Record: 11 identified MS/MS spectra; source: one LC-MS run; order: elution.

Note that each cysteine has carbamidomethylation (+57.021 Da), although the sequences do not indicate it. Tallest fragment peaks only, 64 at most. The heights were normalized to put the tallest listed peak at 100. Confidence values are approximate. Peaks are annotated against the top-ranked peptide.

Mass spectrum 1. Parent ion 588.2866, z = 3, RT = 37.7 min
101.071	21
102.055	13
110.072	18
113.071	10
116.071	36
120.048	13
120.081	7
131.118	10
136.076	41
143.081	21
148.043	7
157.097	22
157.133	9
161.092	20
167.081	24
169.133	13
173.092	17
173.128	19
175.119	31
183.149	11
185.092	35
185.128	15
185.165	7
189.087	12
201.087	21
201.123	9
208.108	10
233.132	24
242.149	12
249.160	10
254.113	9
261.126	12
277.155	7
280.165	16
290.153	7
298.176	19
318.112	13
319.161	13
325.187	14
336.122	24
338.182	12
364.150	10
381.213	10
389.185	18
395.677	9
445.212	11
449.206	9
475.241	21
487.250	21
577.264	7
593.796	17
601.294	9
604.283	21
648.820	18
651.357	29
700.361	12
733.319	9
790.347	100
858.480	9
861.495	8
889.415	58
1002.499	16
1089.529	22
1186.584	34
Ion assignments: 790.35 y6 | 889.42 y7 | 136.08 imm. Y | 185.09 internal PS | 1186.58 y10 | 175.12 y1 | 167.08 internal PS-H2O | 336.12 b3 | 233.13 internal M(ox)L-CO | 157.10 internal VG | 1089.53 y9 | 604.28 y4 | 475.24 y3 | 101.07 imm. Q | 161.09 a2 | 173.13 internal SI-CO | 298.18 internal PSI | 110.07 imm. H | 389.19 internal M(ox)LQ | 648.82 y11-H2O^2 | 593.80 y10^2 | 1002.50 y8 | 280.17 internal PSI-H2O | 318.11 b3-H2O | 102.06 imm. E | 338.18 y2 | 242.15 internal LQ | 261.13 internal M(ox)L | 189.09 b2 | 445.21 y7^2 | 395.68 y6^2 | 733.32 y5 | 449.21 b4 | 201.12 internal SI | 577.26 b5
Ranked matches:
  STM(ox)LQPSIVGEEHYR | very high

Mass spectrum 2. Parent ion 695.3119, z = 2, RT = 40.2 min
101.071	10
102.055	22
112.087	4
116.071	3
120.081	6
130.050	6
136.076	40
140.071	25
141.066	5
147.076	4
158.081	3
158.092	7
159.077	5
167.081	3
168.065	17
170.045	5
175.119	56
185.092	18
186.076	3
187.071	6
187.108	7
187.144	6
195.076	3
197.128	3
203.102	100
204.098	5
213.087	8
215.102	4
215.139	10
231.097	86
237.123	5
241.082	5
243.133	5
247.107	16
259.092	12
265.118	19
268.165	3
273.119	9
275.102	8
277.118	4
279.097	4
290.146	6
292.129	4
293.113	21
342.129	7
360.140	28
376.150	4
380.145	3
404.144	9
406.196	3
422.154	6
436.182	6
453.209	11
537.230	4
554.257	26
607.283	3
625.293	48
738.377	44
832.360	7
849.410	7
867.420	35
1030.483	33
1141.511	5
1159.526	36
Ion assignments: 203.10 a2 | 231.10 b2 | 175.12 y1 | 625.29 y5 | 738.38 y6 | 136.08 imm. Y | 1159.53 y9 | 867.42 y7 | 1030.48 y8 | 360.14 b3 | 554.26 y4 | 102.06 imm. E | 293.11 internal EY | 265.12 internal TY | 247.11 internal TY-H2O | 259.09 internal EE | 453.21 y3 | 215.14 internal EL-CO | 404.14 internal EEY-H2O | 273.12 y2-NH3 | 213.09 b2-H2O | 275.10 internal EY-H2O | 342.13 b3-H2O | 849.41 y7-H2O | 158.09 y1-NH3 | 436.18 y3-NH3 | 290.15 y2 | 422.15 internal EEY | 1141.51 y9-H2O | 237.12 internal TY-CO | 243.13 internal EL | 241.08 internal EE-H2O | 112.09 imm. R-NH3 | 279.10 internal YD | 537.23 y4-NH3 | 607.28 y5-H2O | 406.20 internal YEL | 380.15 internal TYD
Ranked matches:
  TEEYELATYDR | very high

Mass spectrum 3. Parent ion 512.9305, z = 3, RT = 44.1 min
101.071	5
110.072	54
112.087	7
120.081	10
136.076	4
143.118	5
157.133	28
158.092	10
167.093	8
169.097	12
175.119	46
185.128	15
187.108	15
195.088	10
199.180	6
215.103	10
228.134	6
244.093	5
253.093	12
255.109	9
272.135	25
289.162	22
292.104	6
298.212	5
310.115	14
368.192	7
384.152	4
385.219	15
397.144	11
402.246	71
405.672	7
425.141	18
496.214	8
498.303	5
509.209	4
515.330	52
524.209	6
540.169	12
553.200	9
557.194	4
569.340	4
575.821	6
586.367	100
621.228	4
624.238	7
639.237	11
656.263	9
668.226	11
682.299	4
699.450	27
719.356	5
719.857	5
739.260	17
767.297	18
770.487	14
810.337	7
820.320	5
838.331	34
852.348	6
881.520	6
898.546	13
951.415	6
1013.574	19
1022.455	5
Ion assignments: 586.37 y5 | 402.25 y3 | 110.07 imm. H | 515.33 y4 | 175.12 y1 | 838.33 b8 | 157.13 internal AL-CO | 699.45 y6 | 272.14 y2-NH3 | 289.16 y2 | 1013.57 y9 | 767.30 b7 | 425.14 internal DDGH | 187.11 a2 | 385.22 y3-NH3 | 185.13 internal AL | 310.12 internal DGH | 770.49 y7 | 898.55 y8 | 253.09 internal HD | 639.24 b6 | 195.09 internal GH | 215.10 b2 | 158.09 y1-NH3 | 496.21 a5 | 167.09 internal GH-CO | 810.34 a8 | 112.09 imm. R-NH3 | 228.13 internal LN | 524.21 b5 | 881.52 y8-NH3 | 951.42 b9 | 575.82 y10^2 | 298.21 internal LAI | 719.86 y13^2 isotope | 719.36 y13^2 | 101.07 imm. Q | 1022.46 b10 | 244.09 internal DQ | 498.30 y4-NH3 | 820.32 b8-H2O | 384.15 b7^2 | 621.23 b6-H2O | 569.34 y5-NH3
Ranked matches:
  VDDGHDQALAILNR | very high

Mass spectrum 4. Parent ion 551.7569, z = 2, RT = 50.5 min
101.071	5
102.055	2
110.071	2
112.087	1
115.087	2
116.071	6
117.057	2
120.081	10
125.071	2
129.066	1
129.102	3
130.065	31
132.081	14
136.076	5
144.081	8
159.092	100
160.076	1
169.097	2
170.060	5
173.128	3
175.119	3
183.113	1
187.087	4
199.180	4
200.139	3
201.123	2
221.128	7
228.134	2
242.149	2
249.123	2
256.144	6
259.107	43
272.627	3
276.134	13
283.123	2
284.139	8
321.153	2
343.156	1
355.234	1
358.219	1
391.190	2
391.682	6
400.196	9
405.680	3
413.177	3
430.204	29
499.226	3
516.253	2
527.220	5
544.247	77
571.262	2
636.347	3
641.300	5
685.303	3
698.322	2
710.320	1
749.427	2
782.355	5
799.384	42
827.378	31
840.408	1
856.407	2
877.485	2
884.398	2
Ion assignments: 159.09 imm. W | 544.25 b5 | 799.38 a7 | 827.38 b7 | 430.20 b4 | 276.13 y2 | 284.14 internal PW | 256.14 internal PW-CO | 527.22 b5-NH3 | 641.30 b6 | 413.18 b4-NH3 | 405.68 b7-NH3^2 | 272.63 b5^2 | 516.25 a5 | 321.15 b6^2 | 112.09 imm. R-NH3
Ranked matches:
  RTGDNPWWA | high

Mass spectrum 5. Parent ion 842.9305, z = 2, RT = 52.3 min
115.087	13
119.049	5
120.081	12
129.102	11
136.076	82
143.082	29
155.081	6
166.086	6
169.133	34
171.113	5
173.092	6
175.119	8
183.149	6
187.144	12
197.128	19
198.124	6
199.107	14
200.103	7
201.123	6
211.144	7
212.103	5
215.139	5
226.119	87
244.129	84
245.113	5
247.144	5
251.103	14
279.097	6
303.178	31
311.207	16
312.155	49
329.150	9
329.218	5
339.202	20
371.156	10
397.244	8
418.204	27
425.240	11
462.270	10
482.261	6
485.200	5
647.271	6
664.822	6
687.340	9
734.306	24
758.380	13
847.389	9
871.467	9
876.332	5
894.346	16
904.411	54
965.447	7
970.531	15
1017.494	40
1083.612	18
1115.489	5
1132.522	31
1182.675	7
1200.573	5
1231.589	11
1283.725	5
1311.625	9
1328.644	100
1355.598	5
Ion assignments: 1328.64 y12 | 226.12 b3-H2O | 244.13 b3 | 904.41 y8 | 312.16 internal PVD | 1017.49 y9 | 169.13 internal PV-CO | 303.18 y2 | 1132.52 y10 | 143.08 b2 | 418.20 y3 | 734.31 y6 | 339.20 b4-H2O | 197.13 internal PV | 115.09 a2 | 187.14 internal TL-CO | 1231.59 y11 | 425.24 internal LPVD | 1311.63 y12-NH3 | 847.39 y7 | 211.14 internal LP | 173.09 internal AT | 155.08 internal AT-H2O | 201.12 internal IS | 664.82 y12^2 | 647.27 y5 | 482.26 internal PVDIG | 183.15 internal LP-CO | 215.14 internal TL | 171.11 internal IG | 1115.49 y10-NH3
Ranked matches:
  AATLPVDIGISNDDRQ | very high

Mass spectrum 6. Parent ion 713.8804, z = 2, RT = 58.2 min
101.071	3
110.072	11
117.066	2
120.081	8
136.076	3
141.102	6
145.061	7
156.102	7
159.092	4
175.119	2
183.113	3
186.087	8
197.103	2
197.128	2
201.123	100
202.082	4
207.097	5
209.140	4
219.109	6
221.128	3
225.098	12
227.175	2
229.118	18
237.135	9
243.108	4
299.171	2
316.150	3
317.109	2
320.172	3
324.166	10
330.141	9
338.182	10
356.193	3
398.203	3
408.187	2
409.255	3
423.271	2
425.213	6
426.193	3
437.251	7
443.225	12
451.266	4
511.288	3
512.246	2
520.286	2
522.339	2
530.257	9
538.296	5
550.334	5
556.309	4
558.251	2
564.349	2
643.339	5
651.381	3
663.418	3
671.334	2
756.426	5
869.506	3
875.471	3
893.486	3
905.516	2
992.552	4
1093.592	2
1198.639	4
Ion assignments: 201.12 a2 | 229.12 b2 | 443.23 y4 | 225.10 internal SH | 110.07 imm. H | 338.18 internal LSH | 324.17 internal SHV | 237.14 internal HV | 330.14 internal SGGQ | 530.26 y5 | 186.09 internal GQ | 437.25 internal LSHV | 145.06 internal SG | 425.21 y4-H2O | 643.34 y6 | 756.43 y7 | 207.10 y2 | 202.08 internal SGG | 243.11 internal GGQ | 451.27 internal LLSH | 209.14 internal HV-CO | 1198.64 y12 | 556.31 y11^2 | 101.07 imm. Q | 320.17 internal LSH-H2O | 356.19 internal GGQL | 869.51 y8 | 316.15 b3 | 558.25 b6 | 197.10 internal SH-CO | 117.07 internal SG-CO | 1093.59 y11-H2O | 299.17 internal GQL | 671.33 b7 | 512.25 y5-H2O | 227.18 internal LL
Ranked matches:
  DISGGQLLLSHVTS | very high

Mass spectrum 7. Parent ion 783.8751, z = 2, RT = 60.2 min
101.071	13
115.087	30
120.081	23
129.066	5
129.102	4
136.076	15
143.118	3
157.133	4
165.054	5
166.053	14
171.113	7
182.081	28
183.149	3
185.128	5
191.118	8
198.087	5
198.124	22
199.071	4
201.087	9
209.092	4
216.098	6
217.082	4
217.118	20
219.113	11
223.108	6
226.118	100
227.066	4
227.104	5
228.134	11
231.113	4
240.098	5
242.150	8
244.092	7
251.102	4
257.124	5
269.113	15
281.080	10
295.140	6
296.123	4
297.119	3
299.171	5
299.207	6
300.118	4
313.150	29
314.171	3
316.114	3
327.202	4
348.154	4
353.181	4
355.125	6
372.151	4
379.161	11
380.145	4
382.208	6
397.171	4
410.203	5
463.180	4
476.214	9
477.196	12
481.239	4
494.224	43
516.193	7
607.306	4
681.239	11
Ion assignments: 494.22 y4 | 313.15 internal PQS | 182.08 y1 | 120.08 imm. F | 269.11 y2 | 136.08 imm. Y | 101.07 imm. Q | 477.20 y4-NH3 | 219.11 b2 | 379.16 y3-H2O | 476.21 y4-H2O | 242.15 internal GLA | 191.12 a2 | 295.14 internal PQS-H2O | 299.17 internal QGL | 397.17 y3 | 372.15 internal DQQ | 251.10 y2-H2O | 607.31 y5 | 348.15 b3 | 463.18 b4 | 380.15 y3-NH3 | 316.11 internal AED
Ranked matches:
  FAEDQQGLALPQSY | very high

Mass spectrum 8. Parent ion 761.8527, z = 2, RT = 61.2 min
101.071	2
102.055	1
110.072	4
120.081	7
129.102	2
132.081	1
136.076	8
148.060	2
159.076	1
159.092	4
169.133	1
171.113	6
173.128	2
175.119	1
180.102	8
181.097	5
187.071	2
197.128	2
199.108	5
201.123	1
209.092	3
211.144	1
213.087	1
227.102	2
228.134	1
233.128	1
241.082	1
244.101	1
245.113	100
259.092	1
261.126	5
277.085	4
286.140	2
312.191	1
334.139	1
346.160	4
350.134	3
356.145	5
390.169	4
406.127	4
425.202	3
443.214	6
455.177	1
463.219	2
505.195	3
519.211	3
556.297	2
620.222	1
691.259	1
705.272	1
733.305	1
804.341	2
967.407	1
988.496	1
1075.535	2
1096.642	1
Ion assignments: 245.11 y2 | 136.08 imm. Y | 443.21 y4 | 171.11 internal PT-CO | 261.13 b2 | 199.11 internal PT | 181.10 internal PT-H2O | 406.13 internal M(ox)EE | 277.09 internal M(ox)E | 390.17 b3 | 346.16 y3 | 425.20 y4-H2O | 519.21 b4 | 505.20 internal M(ox)EEV | 350.13 internal DAY | 197.13 b2-CH4SO | 463.22 internal DAYI | 148.06 y1 | 556.30 y5 | 187.07 internal DA | 804.34 b7 | 286.14 internal VDA | 227.10 y2-H2O | 259.09 internal EE | 967.41 b8 | 733.31 b6 | 233.13 a2 | 312.19 internal IPT | 102.06 imm. E | 159.08 internal DA-CO | 211.14 internal IP | 241.08 internal EE-H2O
Ranked matches:
  LM(ox)EEVDAYIPTPE | very high

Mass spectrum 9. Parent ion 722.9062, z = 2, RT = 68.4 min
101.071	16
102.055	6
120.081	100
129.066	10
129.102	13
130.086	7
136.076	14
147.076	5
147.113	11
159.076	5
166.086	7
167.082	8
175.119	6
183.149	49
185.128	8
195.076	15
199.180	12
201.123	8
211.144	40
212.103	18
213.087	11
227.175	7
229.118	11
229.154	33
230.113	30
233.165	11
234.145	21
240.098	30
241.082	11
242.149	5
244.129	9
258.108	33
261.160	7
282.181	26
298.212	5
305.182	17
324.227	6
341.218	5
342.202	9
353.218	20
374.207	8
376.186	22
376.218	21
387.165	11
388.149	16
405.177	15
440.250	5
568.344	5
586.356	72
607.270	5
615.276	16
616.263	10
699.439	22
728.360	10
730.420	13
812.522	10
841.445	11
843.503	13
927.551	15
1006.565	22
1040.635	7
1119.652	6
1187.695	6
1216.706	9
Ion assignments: 120.08 imm. F | 586.36 y6 | 183.15 internal LP-CO | 211.14 internal LP | 258.11 b2 | 240.10 b2-H2O | 230.11 a2 | 282.18 internal PLA | 699.44 y7 | 376.19 internal FLD | 234.15 y2 | 376.22 y4 | 353.22 internal PLAA | 305.18 y3 | 388.15 b3-NH3 | 101.07 a1 | 615.28 b5-H2O | 927.55 y9 | 405.18 b3 | 129.10 y1-H2O | 199.18 internal IL-CO | 241.08 b2-NH3 | 841.45 b7-H2O | 387.17 b3-H2O | 147.11 y1 | 229.12 internal LD | 233.17 internal FL-CO | 728.36 b6-H2O | 616.26 b5-NH3 | 812.52 y8 | 342.20 internal LDI | 185.13 internal LA | 201.12 internal LD-CO | 1040.64 y10 | 130.09 y1-NH3 | 261.16 internal FL | 227.18 internal IL | 102.06 imm. E | 324.23 internal ILP | 1187.70 y11 | 440.25 internal PLAAS | 341.22 y7-H2O^2 | 159.08 internal AS | 568.34 y6-H2O
Ranked matches:
  QEFLDILPLAASK | very high

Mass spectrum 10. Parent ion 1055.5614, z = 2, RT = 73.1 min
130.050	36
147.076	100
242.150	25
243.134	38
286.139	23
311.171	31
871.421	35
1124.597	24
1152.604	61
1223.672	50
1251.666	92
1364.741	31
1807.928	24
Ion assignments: 147.08 y1 | 1251.67 b12 | 1152.60 b11 | 1223.67 a12 | 243.13 b2 | 130.05 y1-NH3 | 871.42 b8 | 1364.74 b13 | 242.15 internal LQ | 1807.93 b17 | 1124.60 a11 | 286.14 y3-NH3
Ranked matches:
  LEVSGDRNPLAVLQSLDGVQ | high

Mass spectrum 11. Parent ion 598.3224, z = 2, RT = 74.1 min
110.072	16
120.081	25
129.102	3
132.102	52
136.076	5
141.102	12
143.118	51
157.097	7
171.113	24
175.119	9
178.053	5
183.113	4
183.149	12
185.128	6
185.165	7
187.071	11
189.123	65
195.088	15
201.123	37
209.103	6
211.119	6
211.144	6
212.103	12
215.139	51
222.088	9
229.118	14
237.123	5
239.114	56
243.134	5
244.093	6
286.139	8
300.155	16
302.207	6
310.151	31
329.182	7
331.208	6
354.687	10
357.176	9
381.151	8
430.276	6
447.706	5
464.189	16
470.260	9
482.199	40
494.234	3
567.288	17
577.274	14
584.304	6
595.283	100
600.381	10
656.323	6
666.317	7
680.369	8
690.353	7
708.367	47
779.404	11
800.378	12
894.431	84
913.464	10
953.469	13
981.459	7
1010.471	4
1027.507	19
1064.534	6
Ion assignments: 595.28 b6 | 894.43 b9 | 189.12 y2 | 239.11 b2 | 132.10 y1 | 708.37 b7 | 482.20 b5 | 201.12 internal DI-CO | 310.15 b3 | 171.11 y2-H2O | 567.29 a6 | 110.07 imm. H | 300.16 internal LAD | 464.19 b5-H2O | 229.12 internal DI | 577.27 b6-H2O | 779.40 b8 | 187.07 internal AD | 354.69 b7^2 | 357.18 internal AGDI | 470.26 y5-H2O | 286.14 internal GDI | 381.15 internal HAGD | 680.37 a7 | 690.35 b7-H2O | 209.10 internal HA | 302.21 y3 | 185.13 internal LA | 211.12 a2 | 1064.53 b11 | 244.09 internal AGD
Ranked matches:
  THAGDILADLGL | very high

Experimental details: The material is from Synechococcus elongatus PCC 7942 = FACHB-805. The study examines how thylakoid membranes and photosynthetic complexes are formed in the cyanobacterium Synechococcus elongatus PCC 7942. Thylakoid biogenesis was modulated by light: cultures were grown 14 days under growth light or high light, then the high-light culture was moved to low light for 5 days. Thylakoid membrane proteomes were compared across these stages by label-free quantification. The digestion used trypsin. Source instrument: Q Exactive.